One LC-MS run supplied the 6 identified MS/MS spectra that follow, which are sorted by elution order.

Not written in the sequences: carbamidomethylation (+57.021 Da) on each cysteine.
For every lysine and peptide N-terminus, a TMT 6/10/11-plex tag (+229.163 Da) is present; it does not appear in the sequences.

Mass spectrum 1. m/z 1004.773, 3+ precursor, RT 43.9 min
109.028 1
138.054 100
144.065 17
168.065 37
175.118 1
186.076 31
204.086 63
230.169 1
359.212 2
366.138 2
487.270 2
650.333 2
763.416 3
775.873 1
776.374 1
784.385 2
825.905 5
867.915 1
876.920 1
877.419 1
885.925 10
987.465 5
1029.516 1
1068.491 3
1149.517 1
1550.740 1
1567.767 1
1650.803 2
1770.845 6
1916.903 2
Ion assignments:
175.118	y1+ +R
359.212	b1+ +E
487.270	b2+ +Q
650.333	b3+ +Y
763.416	b4+ +I
1029.516	b6+ +HE
138.054	oxonium HexNAc fragment
144.065	oxonium HexNAc fragment
168.065	oxonium HexNAc-2H2O
186.076	oxonium HexNAc-H2O
204.086	oxonium HexNAc
366.138	oxonium HexHexNAc
784.385	Y0++
885.925	Y1++
987.465	Y2++
1068.491	Y3++
1149.517	Y4++
1567.767	Y0+
1770.845	Y1+
1916.903	Y1+Fuc+
230.169	tag ion
Potential peptides:
1) EQYIHEN(HexNAc4Hex3Fuc1)YSR, 0.90
Mods: an N-glycan of composition HexNAc4Hex3Fuc1 on N7 | Bond coverage: 6 of 9 | Protein's organism: Mus musculus | Neutral mass: 3011.297 Da

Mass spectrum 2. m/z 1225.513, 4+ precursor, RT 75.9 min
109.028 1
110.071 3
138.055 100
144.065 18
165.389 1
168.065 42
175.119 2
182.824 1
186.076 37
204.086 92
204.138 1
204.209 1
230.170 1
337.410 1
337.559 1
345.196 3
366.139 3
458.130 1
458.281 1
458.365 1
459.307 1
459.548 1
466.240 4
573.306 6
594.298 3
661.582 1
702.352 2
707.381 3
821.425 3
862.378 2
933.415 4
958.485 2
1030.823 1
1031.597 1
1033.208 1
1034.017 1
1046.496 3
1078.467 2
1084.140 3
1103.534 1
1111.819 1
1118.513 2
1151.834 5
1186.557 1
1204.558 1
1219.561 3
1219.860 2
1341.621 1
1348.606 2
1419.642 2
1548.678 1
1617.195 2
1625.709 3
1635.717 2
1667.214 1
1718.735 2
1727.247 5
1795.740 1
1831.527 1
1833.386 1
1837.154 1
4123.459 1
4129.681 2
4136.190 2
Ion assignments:
175.119	y1+ +R
466.240	y4+ +GSF
594.298	y5+ +Q
707.381	y6+ +I
821.425	y7+ +N
958.485	y8+ +H
1118.513	y9+ +C
1219.561	y10+ +T
1348.606	y11+ +E
1419.642	y12+ +A
1548.678	y13+ +E
1635.717	y14+ +S
1795.740	y15+ +C
345.196	b1+ +D
458.281	b2+ +L
573.306	b3+ +D
702.352	b4+ +E
862.378	b5+ +C
933.415	b6+ +A
1046.496	b7+ +L
1204.558	b9+ +GT
1341.621	b10+ +H
1186.557	b9-H2O+
138.055	oxonium HexNAc fragment
144.065	oxonium HexNAc fragment
168.065	oxonium HexNAc-2H2O
186.076	oxonium HexNAc-H2O
204.086	oxonium HexNAc
366.139	oxonium HexHexNAc
1084.140	Y0+++
1151.834	Y1+++
1625.709	Y0++
1727.247	Y1++
110.071	imm. H
230.170	tag ion
Potential peptides:
1) DLDECALGTHNCSEAETCHNIQGSFR plus an N-glycan near 1648 Da; its composition is open, taking the precursor as the M+1 isotope peak, 0.90
Neutral mass: 4898.023 Da

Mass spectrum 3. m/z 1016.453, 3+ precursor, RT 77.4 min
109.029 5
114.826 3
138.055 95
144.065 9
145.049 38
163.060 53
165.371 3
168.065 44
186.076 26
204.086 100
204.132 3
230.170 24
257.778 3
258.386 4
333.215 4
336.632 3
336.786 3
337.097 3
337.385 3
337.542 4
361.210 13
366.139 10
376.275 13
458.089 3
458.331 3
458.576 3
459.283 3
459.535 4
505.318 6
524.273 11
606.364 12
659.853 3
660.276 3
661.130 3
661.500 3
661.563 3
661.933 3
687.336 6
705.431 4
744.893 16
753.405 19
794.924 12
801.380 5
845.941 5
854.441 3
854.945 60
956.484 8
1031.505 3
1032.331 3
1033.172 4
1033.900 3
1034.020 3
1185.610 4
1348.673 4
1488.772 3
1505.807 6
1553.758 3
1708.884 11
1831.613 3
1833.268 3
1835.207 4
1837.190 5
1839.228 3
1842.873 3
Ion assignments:
376.275	y1+ +K
505.318	y2+ +E
606.364	y3+ +T
705.431	y4+ +V
361.210	b1+ +M
524.273	b2+ +Y
687.336	b3+ +Y
801.380	b4+ +N
333.215	a1+
138.055	oxonium HexNAc fragment
144.065	oxonium HexNAc fragment
168.065	oxonium HexNAc-2H2O
186.076	oxonium HexNAc-H2O
204.086	oxonium HexNAc
366.139	oxonium HexHexNAc
753.405	Y0++
854.945	Y1++
956.484	Y2++
1505.807	Y0+
1708.884	Y1+
230.170	tag ion
Potential peptides:
1) MYYN(HexNAc2Hex7)VTEK via the M+1 peak, 0.90
Mods: an N-glycan of composition HexNAc2Hex7 on N4 | Bond coverage: 7 of 7 | Protein's organism: Mus musculus | Neutral mass: 3046.337 Da (M+1 peak)

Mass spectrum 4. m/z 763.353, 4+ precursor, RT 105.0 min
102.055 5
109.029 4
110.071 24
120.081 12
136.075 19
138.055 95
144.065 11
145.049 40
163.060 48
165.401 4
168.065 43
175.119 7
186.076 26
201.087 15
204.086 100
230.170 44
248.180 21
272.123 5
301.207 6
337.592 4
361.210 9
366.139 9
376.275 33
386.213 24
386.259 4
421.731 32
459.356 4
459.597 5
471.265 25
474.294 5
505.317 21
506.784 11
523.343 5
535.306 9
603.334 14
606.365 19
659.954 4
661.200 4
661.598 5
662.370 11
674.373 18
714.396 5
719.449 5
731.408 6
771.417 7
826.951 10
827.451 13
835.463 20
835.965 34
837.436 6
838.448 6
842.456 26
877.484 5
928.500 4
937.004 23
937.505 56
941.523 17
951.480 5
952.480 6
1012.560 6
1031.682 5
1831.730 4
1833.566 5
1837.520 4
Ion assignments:
376.275	y1+ +K
505.317	y2+ +E
606.365	y3+ +T
719.449	y4+ +L
361.210	b1+ +M
474.294	b2+ +L
603.334	b3+ +E
674.373	b4+ +A
837.436	b5+ +Y
951.480	b6+ +N
138.055	oxonium HexNAc fragment
144.065	oxonium HexNAc fragment
168.065	oxonium HexNAc-2H2O
186.076	oxonium HexNAc-H2O
204.086	oxonium HexNAc
366.139	oxonium HexHexNAc
835.463	Y0++
937.004	Y1++
201.087	internal-EA
102.055	imm. E
136.075	imm. Y
230.170	tag ion
835.965	Y0++ 13C
937.505	Y1++ 13C
952.480	b6+ 13C
Potential peptides:
1) MLEAYN(HexNAc2Hex6)LTEK via the M+2 peak, 0.90
Mods: an N-glycan of composition HexNAc2Hex6 on N6 | Bond coverage: 9 of 9 | Protein's organism: Mus musculus | Neutral mass: 3049.383 Da (M+2 peak)

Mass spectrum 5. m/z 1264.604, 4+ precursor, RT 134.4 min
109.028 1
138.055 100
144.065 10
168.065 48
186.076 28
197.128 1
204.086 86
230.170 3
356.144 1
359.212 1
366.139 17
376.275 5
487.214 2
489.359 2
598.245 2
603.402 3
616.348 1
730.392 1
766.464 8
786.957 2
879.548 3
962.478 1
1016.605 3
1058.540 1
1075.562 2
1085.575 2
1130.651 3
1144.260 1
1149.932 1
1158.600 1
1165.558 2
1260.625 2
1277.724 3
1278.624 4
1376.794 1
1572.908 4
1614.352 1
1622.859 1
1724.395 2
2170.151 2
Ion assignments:
376.275	y1+ +K
489.359	y2+ +I
603.402	y3+ +N
766.464	y4+ +Y
879.548	y5+ +I
1016.605	y6+ +H
1130.651	y7+ +N
1277.724	y8+ +F
1376.794	y9+ +V
1572.908	y11+ +PV
786.957	y11++
2170.151	y16+
1085.575	y16++
359.212	b1+ +E
616.348	b4+ +SGL
730.392	b5+ +N
962.478	b7+ +MT
1075.562	b8+ +L
1058.540	b8-NH3+
138.055	oxonium HexNAc fragment
144.065	oxonium HexNAc fragment
168.065	oxonium HexNAc-2H2O
186.076	oxonium HexNAc-H2O
204.086	oxonium HexNAc
366.139	oxonium HexHexNAc
1149.932	Y1+++
1622.859	Y0++
1724.395	Y1++
197.128	internal-PV
356.144	internal-PEE
598.245	internal-PEENQ
230.170	tag ion
Potential peptides:
1) ESGLNMTLPEENQPVVFNHIYNIK, glycosylated (about 1810 Da of glycan, composition uncertain), taking the precursor as the M+1 isotope peak, 0.90
Neutral mass: 5054.387 Da

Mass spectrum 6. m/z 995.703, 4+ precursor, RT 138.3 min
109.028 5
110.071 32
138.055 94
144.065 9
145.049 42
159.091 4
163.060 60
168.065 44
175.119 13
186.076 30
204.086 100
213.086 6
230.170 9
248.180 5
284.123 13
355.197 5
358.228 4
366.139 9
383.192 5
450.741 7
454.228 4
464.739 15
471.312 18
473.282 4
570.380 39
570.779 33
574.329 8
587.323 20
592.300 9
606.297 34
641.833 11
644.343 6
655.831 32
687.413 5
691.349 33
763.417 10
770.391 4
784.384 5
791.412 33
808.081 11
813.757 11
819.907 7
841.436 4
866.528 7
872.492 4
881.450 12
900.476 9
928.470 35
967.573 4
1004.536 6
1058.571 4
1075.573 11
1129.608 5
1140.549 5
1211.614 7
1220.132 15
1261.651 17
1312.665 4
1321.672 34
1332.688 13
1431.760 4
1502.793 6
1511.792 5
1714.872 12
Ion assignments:
175.119	y1+ +R
473.282	y4+ +NAI
574.329	y5+ +T
687.413	y6+ +L
872.492	y8+ +AN
1058.571	y9+ +W
1129.608	y10+ +A
1511.792	y14+
587.323	b3+ +LED
644.343	b4+ +G
791.412	b5+ +F
928.470	b6+ +H
464.739	b6++
1140.549	b8+ +PD
570.779	b8++
606.297	b9++ +A
655.831	b10++ +V
691.349	b11++ +A
784.384	b12++ +W
819.907	b13++ +A
763.417	a5+
900.476	a6+
138.055	oxonium HexNAc fragment
144.065	oxonium HexNAc fragment
168.065	oxonium HexNAc-2H2O
186.076	oxonium HexNAc-H2O
204.086	oxonium HexNAc
366.139	oxonium HexHexNAc
813.757	Y0+++
881.450	Y1+++
1220.132	Y0++
1321.672	Y1++
213.086	internal-PD
284.123	internal-PDA
383.192	internal-PDAV
454.228	internal-PDAVA
110.071	imm. H
159.091	imm. W
230.170	tag ion
Potential peptides:
1) LEDGFHPDAVAWAN(HexNAc2Hex7)LTNAIR, 0.90
Mods: an N-glycan of composition HexNAc2Hex7 on N14 | Bond coverage: 14 of 19 | Protein's organism: Mus musculus | Neutral mass: 3978.783 Da

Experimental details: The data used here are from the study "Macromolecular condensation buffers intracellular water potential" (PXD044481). Material from Mus musculus was analysed. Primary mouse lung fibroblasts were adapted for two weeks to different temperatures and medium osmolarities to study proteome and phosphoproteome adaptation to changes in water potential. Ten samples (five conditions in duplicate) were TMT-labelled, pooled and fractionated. Recorded for this sample: material: primary lung fibroblasts; tmt channels: control, hypoosmotic, hyperosmotic, low temperature, high temperature (duplicates) mixed in one run. Protein digestion was performed with trypsin. MS instrument: Q Exactive | fragmentation: HCD.